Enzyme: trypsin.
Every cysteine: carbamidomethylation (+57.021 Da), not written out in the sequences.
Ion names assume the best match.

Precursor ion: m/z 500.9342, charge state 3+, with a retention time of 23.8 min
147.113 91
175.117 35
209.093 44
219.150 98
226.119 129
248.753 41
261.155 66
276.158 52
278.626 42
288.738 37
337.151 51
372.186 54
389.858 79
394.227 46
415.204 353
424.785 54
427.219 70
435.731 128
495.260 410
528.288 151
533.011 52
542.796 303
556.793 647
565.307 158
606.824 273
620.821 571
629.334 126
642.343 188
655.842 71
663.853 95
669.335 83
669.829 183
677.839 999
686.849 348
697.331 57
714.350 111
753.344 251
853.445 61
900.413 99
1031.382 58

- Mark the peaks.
  m/z 147.113: y(1)
m/z 261.155: y(2)
m/z 372.186: y(3)-NH3
m/z 394.227: y(6)²⁺
m/z 415.204: b(4)
m/z 427.219: b(8)-NH3²⁺
m/z 435.731: b(8)²⁺
m/z 495.260: precursor-NH3³⁺
m/z 528.288: b(5)
m/z 556.793: b(10)²⁺
m/z 620.821: b(11)²⁺
m/z 629.334: y(11)²⁺
m/z 669.335: b(12)-NH3²⁺
m/z 677.839: b(12)²⁺
m/z 697.331: b(7)-NH3
m/z 714.350: b(7)

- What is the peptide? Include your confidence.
  RSGNIADRIEQNK (prob. 99%)

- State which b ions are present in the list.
  b4, b5, b7, b8, b10, b11 and b12.